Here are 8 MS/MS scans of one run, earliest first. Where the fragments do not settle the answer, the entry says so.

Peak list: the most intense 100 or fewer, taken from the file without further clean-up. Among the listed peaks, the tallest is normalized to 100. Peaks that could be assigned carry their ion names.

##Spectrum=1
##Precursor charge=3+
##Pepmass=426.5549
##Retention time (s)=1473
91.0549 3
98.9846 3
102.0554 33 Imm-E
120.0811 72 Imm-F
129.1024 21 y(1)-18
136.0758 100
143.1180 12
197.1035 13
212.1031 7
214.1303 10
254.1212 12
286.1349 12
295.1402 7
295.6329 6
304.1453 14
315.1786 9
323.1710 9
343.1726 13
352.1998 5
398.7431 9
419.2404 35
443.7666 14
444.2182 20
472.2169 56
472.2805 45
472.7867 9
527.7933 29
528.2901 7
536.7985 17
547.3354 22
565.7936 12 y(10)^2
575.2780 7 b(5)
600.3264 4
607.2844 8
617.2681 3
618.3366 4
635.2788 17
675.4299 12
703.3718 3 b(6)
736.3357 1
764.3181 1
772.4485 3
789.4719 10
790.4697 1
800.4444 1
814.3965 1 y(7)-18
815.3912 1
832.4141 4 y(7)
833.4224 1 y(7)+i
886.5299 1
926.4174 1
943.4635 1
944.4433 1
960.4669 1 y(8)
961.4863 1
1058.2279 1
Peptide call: FGIQEKGNQEK
Conf.: 90%
Runners-up: -
Calculated monoisotopic mass: 1276.6412 Da | Protein match: E3 SUMO-protein ligase RanBP2 (Ranbp2, Q9ERU9) | Location: 1737-1747 | Residues the ladder does not order: G2-I3, G7-K11

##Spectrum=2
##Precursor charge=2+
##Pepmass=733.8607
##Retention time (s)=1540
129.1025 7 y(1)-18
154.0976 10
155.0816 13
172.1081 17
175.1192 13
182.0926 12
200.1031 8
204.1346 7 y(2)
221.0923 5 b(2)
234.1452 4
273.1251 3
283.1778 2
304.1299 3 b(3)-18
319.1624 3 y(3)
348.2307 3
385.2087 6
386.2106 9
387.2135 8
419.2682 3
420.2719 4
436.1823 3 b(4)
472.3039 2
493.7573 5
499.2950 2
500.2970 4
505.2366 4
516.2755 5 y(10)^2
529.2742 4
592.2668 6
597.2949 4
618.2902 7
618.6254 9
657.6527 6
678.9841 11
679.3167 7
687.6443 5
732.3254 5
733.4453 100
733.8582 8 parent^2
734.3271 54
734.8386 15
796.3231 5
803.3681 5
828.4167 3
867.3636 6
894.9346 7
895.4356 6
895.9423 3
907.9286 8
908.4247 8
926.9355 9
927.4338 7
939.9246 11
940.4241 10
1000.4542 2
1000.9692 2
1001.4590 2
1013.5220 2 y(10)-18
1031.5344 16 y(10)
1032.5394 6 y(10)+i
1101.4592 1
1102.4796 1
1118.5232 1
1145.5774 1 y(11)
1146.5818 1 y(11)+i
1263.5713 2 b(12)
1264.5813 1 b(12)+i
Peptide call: YGTNPSTGEKLDGK
Conf.: 90%
Runners-up: -
Calculated monoisotopic mass: 1465.7049 Da | Protein match: RING-type E3 ubiquitin-protein ligase PPIL2 (Ppil2, Q9D787) | Location: 73-86 | Residues the ladder does not order: Y1-G2, P5-L11, G13-K14

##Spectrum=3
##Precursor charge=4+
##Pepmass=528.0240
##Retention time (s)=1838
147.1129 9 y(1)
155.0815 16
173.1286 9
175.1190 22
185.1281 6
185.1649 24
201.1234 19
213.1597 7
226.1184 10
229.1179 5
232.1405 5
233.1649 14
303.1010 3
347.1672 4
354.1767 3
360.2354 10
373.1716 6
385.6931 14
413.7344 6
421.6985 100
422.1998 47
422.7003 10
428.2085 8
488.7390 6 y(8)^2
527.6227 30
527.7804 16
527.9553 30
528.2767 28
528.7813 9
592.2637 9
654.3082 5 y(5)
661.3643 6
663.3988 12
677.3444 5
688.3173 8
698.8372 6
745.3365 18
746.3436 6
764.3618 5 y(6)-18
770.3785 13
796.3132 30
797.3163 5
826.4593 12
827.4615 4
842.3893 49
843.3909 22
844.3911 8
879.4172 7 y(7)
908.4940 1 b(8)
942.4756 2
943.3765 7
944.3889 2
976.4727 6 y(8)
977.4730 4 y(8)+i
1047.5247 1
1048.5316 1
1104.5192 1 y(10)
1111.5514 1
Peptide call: KIGQQPQQPGAPPQQDYTK
Conf.: 90%
Runners-up: -
Calculated monoisotopic mass: 2108.0651 Da | Protein match: Far upstream element-binding protein 2 (Khsrp, Q3U0V1) | Location: 629-647 | Residues the ladder does not order: K1-Q8, G10-A11, P13-Q14, Q15-T18

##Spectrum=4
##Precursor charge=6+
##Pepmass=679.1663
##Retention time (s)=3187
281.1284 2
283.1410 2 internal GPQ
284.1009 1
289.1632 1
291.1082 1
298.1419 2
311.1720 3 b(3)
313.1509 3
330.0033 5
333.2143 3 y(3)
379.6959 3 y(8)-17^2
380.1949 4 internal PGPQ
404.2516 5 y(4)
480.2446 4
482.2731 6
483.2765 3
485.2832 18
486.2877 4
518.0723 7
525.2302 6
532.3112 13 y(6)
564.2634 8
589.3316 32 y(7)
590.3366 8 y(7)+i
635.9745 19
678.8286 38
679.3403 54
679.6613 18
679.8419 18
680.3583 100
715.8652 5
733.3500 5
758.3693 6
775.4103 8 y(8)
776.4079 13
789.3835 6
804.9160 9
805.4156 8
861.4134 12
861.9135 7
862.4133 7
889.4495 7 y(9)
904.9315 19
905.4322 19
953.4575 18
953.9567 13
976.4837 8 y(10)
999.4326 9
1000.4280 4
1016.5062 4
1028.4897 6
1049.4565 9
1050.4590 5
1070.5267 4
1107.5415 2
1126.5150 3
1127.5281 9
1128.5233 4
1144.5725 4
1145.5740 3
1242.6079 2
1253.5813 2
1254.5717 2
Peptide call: VNPGTNWGESLKPGPQQNWAHKPQDNNVSNWGGAASVK
Conf.: 60%
Runners-up: -

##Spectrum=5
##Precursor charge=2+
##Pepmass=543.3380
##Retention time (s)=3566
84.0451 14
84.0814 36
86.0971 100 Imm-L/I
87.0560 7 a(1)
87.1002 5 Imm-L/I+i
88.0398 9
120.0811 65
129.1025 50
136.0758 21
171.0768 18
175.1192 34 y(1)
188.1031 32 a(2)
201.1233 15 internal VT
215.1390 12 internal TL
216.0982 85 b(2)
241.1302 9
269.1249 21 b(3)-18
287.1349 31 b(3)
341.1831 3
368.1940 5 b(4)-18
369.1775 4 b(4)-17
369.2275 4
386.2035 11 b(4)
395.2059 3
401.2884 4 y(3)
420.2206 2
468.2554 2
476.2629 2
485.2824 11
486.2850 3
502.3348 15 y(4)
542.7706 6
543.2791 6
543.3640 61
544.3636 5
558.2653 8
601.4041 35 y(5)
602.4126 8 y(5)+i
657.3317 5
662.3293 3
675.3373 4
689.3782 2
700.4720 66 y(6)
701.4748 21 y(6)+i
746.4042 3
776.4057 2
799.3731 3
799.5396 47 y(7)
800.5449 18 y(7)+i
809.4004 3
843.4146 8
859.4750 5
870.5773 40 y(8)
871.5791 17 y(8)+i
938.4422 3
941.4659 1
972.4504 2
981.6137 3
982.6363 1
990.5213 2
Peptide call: NTAVVVTLLR
Conf.: 99%
Runners-up: -
Calculated monoisotopic mass: 1084.6604 Da | Protein match: Protein TANC1 (Tanc1, Q0VGY8) | Location: 1253-1262 | Residues the ladder does not order: N1-T2

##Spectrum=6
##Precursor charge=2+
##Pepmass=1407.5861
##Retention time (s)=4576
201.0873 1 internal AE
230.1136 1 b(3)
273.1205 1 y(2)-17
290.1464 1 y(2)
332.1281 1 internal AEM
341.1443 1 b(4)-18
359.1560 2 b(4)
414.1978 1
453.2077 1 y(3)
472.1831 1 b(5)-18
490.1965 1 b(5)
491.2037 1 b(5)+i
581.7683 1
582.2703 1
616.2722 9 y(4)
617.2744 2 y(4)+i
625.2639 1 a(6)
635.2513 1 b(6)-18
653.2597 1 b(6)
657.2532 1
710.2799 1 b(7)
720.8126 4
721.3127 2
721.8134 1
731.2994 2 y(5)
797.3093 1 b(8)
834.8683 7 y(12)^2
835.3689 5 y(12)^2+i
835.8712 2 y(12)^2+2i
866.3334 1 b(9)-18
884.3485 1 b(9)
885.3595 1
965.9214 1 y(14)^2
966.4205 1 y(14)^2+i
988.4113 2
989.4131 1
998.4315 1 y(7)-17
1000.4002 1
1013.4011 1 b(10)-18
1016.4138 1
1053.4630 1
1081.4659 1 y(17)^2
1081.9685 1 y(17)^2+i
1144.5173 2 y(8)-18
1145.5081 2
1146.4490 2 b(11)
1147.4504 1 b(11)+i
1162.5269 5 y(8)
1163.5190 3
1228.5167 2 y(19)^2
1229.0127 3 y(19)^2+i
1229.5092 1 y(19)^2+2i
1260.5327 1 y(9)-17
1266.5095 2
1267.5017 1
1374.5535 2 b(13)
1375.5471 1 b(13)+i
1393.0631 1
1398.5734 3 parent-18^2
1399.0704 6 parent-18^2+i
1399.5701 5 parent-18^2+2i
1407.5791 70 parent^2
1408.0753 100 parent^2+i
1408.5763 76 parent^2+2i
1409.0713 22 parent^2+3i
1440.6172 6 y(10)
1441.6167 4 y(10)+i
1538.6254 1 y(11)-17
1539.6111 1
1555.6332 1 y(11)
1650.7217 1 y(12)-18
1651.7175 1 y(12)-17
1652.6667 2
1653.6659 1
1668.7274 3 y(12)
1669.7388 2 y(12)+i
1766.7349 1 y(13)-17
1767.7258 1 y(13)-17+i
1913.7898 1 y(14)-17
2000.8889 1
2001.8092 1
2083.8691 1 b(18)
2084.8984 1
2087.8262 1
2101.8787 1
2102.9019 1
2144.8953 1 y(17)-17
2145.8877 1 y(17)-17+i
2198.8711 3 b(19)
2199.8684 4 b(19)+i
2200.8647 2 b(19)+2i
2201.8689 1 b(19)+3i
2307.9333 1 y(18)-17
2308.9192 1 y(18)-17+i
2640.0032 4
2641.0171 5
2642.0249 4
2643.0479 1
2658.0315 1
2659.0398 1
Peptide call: SAAEMYGSSFDLDYDFQRDYYDR
Conf.: 99%
Runners-up: -
Calculated monoisotopic mass: 2813.1551 Da | Protein match: Isoform C1 of Heterogeneous nuclear ribonucleoproteins C1/C2 (Hnrnpc, Q9Z204-2) | Location: 100-122 | Residues the ladder does not order: S1-A3, F10-D11, Y14-D15, F16-R18, D22-R23

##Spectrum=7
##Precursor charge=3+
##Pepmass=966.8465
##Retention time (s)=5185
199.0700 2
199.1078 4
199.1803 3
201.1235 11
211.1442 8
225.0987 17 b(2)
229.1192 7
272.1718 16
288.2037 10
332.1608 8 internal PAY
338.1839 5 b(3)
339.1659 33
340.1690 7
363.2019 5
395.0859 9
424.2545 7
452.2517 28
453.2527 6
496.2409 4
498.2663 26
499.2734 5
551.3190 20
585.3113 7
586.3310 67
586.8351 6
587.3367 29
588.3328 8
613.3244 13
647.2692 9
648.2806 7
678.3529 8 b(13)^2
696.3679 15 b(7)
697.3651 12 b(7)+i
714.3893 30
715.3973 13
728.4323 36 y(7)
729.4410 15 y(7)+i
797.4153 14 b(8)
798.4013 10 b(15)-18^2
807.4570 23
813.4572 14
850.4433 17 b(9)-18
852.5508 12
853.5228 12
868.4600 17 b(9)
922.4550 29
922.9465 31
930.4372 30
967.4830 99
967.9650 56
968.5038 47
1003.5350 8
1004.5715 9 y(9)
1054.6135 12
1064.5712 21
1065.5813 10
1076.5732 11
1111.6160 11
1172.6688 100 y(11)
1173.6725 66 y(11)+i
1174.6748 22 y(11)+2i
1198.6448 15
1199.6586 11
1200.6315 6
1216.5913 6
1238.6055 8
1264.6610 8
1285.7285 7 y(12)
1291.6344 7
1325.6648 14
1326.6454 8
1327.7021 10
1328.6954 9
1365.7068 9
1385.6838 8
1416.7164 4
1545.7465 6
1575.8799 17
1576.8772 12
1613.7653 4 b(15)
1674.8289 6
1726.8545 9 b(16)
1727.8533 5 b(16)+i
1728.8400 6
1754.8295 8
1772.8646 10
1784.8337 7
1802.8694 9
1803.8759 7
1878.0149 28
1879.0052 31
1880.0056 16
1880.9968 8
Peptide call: HSLSSLATAVKEMEEIPAYLPNGTVLK
Conf.: 90%
Runners-up: -
Calculated monoisotopic mass: 2897.5208 Da | Protein match: Lysine-specific demethylase 5B (Kdm5b, Q80Y84) | Location: 985-1011 | Residues the ladder does not order: H1-S2, S4-A7, V10-M13, P17-A18, Y19-L20, P21-K27

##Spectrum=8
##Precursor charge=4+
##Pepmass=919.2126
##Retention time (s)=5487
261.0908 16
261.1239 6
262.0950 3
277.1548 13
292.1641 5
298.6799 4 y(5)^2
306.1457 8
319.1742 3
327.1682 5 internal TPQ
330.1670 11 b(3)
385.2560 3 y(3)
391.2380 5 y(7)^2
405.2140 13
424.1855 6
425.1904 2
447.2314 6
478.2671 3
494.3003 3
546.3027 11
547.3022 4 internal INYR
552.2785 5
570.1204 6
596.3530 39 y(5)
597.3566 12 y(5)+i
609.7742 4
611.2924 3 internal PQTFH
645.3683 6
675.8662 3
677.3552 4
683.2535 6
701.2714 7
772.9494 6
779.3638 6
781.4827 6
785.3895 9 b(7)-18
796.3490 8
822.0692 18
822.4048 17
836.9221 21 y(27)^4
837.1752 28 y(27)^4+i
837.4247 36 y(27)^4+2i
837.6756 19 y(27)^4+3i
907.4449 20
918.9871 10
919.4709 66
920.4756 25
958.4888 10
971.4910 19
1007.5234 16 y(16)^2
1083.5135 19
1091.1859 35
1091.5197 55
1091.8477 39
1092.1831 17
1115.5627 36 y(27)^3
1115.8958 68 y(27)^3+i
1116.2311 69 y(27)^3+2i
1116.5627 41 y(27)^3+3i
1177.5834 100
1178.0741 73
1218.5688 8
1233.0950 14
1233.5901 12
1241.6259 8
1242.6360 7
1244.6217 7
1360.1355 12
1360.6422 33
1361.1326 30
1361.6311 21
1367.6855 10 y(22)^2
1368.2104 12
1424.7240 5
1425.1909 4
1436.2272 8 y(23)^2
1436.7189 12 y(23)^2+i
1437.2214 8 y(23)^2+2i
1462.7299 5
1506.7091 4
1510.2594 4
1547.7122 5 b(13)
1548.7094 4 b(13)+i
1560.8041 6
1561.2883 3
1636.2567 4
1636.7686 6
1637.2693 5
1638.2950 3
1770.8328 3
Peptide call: DITPQTFHSYLEDIINYRWELEEGKPNPLR
Conf.: 90%
Runners-up: -
Calculated monoisotopic mass: 3672.8213 Da | Protein match: Chromatin remodeling regulator CECR2 (Cecr2, E9Q2Z1) | Location: 72-101 | Residues the ladder does not order: D1-T3, P4-F7, S9-D13, I15-E23, G24-K25, P26-N27, P28-R30
Further peaks fit a co-eluting peptide: MEPNCAICTLLMPYYKPDSSKEENDSRWETAVNEVVQSGR (5+, m/z 918.83): b(2) 261.0908 | y(3) 319.1742 | y(4) 447.2314 | y(5) 546.3027 | y(6) 645.3683

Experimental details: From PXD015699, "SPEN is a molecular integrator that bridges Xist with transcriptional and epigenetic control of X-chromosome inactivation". The sample material stems from Mus musculus. Recorded for this sample: material: nuclear extract; extract: GFP-trap immunoprecipitate. Digest: trypsin. Tandem mass spectra were obtained on Q Exactive HF-X by means of HCD fragmentation.